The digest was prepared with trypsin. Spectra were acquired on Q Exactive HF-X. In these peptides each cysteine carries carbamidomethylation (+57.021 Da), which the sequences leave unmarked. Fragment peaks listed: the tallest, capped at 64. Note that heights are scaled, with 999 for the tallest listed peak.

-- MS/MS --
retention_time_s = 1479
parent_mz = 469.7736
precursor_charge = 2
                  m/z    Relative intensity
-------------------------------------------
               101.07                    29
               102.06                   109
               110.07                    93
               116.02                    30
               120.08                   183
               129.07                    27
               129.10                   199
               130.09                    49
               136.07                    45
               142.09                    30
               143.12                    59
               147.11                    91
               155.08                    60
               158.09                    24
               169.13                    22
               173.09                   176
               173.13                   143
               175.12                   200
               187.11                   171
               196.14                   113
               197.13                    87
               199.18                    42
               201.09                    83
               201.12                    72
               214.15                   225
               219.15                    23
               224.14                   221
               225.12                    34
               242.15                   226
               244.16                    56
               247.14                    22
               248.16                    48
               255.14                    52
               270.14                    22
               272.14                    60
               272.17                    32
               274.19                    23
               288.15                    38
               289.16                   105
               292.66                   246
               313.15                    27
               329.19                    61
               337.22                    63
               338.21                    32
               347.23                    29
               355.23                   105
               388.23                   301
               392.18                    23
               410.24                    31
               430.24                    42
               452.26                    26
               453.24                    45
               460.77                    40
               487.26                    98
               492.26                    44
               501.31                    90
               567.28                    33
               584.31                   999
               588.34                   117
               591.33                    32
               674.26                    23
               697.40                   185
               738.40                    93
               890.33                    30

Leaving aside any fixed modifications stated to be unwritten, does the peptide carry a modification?
No, nothing to report.

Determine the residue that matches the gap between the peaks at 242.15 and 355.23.
The two peaks differ by 113.08; this matches leucine or isoleucine (L/I), residue mass 113.08.

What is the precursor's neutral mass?
Result 937.533 Da; calc: (m/z − 1.00728) × 2.

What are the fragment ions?
y1 +R = 175.12, y2 +P = 272.17, y4 +SA = 430.24, y5 +G = 487.26, y6 +P = 584.31, y6++ = 292.66, y7 +I = 697.40, b2 +QL = 242.15, b3 +I = 355.23, y1-NH3 = 158.09, y2-NH3 = 255.14, y6-NH3 = 567.28, b2-H2O = 224.14, b2-NH3 = 225.12, b3-H2O = 337.22, b3-NH3 = 338.21, a1 = 101.07, a2 = 214.15, precursor-H2O++ = 460.77, int(PG) = 155.08, int(PGSA) = 313.15

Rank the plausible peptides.
QLIPGSAPR
Assignment confidence: 99%

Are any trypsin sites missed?
Zero.